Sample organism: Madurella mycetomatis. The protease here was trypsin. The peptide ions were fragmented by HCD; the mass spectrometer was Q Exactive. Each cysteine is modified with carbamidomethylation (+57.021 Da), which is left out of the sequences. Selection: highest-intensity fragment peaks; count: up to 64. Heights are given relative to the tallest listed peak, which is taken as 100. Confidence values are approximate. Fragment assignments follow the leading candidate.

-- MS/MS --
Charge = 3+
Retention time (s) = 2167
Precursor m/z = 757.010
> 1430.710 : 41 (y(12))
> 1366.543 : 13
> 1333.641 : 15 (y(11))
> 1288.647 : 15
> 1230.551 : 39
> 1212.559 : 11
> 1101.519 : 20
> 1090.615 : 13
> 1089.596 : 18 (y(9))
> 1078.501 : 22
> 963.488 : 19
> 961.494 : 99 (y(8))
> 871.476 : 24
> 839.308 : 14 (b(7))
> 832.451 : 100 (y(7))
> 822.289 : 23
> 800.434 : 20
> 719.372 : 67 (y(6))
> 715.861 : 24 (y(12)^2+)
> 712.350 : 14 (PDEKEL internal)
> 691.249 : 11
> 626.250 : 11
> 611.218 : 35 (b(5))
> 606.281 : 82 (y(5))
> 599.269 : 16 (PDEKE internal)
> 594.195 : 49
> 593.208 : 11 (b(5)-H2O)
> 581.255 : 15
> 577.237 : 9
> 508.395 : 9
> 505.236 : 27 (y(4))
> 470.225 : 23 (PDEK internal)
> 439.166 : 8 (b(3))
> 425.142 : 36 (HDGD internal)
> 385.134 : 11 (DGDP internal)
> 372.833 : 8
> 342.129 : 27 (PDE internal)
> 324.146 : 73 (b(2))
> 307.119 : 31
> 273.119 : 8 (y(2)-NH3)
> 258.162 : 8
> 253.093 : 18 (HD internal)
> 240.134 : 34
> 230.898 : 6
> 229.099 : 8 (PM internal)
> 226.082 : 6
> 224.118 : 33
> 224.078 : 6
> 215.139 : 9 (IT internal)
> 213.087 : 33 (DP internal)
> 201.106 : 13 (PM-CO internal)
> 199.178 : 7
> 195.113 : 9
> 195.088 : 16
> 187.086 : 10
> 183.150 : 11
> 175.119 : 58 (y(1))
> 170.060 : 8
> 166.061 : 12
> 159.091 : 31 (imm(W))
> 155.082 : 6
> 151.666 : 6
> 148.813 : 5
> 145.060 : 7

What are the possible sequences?
WHDGDPMPDEKELITSQDR
P(correct): 99%

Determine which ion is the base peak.
At m/z 832.451 the ion is y(7), which denotes the last 7 residues (LITSQDR), charge 1+.

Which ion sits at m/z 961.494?
The ion observed at m/z 961.494 is y(8). It represents the last 8 residues (ELITSQDR), charge 1+.

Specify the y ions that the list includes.
y1, y4, y5, y6, y7, y8, y9, y11 and y12.

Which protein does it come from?
Glycogen [starch] synthase (MMYC01_201455, A0A175WCW0), residues 399 to 417.